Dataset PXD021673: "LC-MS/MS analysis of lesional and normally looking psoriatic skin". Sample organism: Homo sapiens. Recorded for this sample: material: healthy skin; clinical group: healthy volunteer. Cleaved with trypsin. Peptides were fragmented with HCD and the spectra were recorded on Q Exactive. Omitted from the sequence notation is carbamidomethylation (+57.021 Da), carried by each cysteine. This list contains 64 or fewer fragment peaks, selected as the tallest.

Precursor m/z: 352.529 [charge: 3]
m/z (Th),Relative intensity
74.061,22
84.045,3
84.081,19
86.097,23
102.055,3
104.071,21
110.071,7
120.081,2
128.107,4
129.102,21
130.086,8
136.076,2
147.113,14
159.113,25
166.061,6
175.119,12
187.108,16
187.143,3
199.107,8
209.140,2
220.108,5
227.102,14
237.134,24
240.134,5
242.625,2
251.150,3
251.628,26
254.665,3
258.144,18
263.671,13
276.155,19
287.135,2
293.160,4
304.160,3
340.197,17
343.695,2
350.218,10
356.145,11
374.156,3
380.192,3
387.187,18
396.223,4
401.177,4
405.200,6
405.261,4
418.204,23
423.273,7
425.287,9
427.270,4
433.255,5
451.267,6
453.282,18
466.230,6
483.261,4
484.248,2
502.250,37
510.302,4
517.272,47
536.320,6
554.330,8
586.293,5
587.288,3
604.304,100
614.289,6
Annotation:
  147.113 y1
  74.061 y1^2+
  276.155 y2
  405.200 y3
  502.250 y4
  251.628 y4^2+
  453.282 b4
  554.330 b5
  129.102 y1-18
  130.086 y1-17
  258.144 y2-18
  387.187 y3-18
  242.625 y4-18^2+
  536.320 b5-18
  425.287 a4
  340.197 PKN internal
  356.145 PEE internal
  84.045 Imm-E-18
  84.081 Imm-K-17
  86.097 Imm-L/I
  102.055 Imm-E
Sequences that fit: {"LPKNTPEEK": "confident"}
Molecular formula: C46H78N12O16; Matched intensity: 41%; Bonds covered: 5 of 8; Protein's organism: Homo sapiens; Observed mass: 1054.565 Da